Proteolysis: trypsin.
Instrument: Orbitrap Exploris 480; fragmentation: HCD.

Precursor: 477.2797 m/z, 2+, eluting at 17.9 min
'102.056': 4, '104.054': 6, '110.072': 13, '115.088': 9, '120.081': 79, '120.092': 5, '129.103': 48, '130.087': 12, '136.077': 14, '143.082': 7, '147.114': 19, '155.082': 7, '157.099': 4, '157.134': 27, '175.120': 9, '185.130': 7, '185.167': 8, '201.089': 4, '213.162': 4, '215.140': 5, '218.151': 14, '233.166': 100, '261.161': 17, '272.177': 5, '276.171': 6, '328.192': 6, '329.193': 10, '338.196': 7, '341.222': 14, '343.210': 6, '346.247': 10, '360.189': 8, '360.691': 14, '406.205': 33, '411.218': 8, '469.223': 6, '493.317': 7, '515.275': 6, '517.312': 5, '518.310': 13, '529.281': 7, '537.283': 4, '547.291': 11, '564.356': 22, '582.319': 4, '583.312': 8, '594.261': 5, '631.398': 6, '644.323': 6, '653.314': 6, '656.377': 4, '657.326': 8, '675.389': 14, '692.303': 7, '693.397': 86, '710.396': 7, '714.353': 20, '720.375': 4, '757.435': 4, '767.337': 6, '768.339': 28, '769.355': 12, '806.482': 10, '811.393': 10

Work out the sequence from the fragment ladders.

In neutral form, the 2+ precursor at m/z 477.2797 has a mass of 952.545 Da.

y series, read from the C-terminus, starting from water plus a proton (19.018):
y1 147.114: +128.096 = K
y2 218.151: +71.037 = A
y3 346.247: +128.096 = K
y4 493.317: +147.070 = F
y5 564.356: +71.039 = A
y6 693.397: +129.041 = E
y7 806.482: +113.085 = L/I
Interval from the last y ion to the full peptide (MH+): 147.07 = F

Sequence matched: FIEAFKAK (theoretical mass 952.538 Da). These steps cannot tell L from I.

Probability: 99%
Annotated peaks:
- 147.114: y1 +K
- 218.151: y2 +A
- 346.247: y3 +K
- 493.317: y4 +F
- 564.356: y5 +A
- 693.397: y6 +E
- 806.482: y7 +I
- 261.161: b2 +FI
- 129.103: y1-H2O
- 130.087: y1-NH3
- 675.389: y6-H2O
- 338.196: y6-H2O 2+
- 233.166: a2
- 201.089: internal EA
- 276.171: internal FK
- 102.056: Imm-E
- 120.081: Imm-F